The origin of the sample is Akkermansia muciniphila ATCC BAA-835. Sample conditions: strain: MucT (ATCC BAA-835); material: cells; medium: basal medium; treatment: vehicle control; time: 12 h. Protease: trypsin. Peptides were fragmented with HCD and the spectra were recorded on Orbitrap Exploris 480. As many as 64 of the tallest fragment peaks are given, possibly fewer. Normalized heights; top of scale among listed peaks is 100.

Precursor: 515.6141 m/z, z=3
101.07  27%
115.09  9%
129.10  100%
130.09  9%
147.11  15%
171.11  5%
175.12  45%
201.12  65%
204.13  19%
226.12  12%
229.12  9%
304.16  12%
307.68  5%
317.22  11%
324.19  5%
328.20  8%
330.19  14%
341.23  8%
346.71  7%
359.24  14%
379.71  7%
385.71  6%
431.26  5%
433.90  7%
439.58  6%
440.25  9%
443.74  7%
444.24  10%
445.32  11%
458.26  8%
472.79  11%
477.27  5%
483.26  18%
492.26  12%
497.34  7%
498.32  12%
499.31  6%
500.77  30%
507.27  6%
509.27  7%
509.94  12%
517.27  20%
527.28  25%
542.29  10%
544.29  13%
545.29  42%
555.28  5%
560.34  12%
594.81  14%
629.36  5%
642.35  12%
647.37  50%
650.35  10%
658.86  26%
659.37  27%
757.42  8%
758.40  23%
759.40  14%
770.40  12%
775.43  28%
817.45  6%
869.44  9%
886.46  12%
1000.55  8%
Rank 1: DLKTSPQQSDKIGK 0.99
Calculated monoisotopic mass: 1543.8206 Da
Explained intensity: 72%
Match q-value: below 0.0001
Protein: site-specific DNA-methyltransferase (cytosine-N(4)-specific) (Amuc_0325, B2UMV9)
Ions assigned: y1+ (147.11), y2+ (204.13), y3+ (317.22), y4+ (445.32), y5+ (560.34), y6+ (647.37), y6++ (324.19), y7+ (775.43), y9+ (1000.55), y9++ (500.77), y10++ (544.29), y11++ (594.81), y12++ (658.86), y12+++ (439.58), y13+++ (477.27), b2+ (229.12), b4+ (458.26), b5+ (545.29), b6+ (642.35), b7+ (770.40), b7++ (385.71), y1-H2O+ (129.10), y1-NH3+ (130.09), y6-H2O+ (629.36), y7-H2O+ (757.42), y7-NH3+ (758.40), y7-NH3++ (379.71), y8-NH3+ (886.46), y8-NH3++ (443.74), y9-NH3++ (492.26), y12-NH3++ (650.35), b4-H2O+ (440.25), b5-H2O+ (527.28), a2+ (201.12), prec-NH3+++ (509.94), internal IG (171.11), internal PQ (226.12), immonium Q (101.07), y12++ 13C (659.37)